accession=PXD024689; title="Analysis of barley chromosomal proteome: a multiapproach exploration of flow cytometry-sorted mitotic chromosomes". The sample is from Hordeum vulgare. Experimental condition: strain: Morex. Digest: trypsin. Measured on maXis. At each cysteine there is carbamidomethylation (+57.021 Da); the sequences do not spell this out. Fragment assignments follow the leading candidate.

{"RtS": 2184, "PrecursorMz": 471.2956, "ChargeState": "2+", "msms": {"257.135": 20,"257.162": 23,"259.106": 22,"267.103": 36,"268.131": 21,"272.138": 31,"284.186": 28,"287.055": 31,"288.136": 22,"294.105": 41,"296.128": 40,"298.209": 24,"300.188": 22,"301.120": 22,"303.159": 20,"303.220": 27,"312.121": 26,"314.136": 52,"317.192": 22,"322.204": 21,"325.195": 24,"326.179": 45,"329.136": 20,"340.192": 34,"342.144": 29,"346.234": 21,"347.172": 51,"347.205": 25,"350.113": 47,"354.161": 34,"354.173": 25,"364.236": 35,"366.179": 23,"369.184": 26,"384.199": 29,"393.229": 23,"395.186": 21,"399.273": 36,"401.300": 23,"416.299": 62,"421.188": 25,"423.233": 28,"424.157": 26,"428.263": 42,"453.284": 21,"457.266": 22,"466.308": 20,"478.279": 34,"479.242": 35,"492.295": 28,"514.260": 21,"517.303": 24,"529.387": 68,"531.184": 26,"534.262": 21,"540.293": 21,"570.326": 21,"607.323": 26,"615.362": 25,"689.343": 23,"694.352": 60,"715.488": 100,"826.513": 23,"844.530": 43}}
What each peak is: y2 +KR 303.220 | y3 +L 416.299 | y4 +L 529.387 | y6 +SV 715.488 | y7 +E 844.530 | b3 +PES 314.136 | y3-17 399.273 | y7-18 826.513 | b3-18 296.128
Best match: PESVLLKR (prob. 0.99)
Modified residues: none | Formula: C42H76N12O12 | Theoretical neutral mass: 940.5706 Da | Precursor error: +6.5 ppm | Explained intensity: 23% | Protein's organism: Hordeum vulgare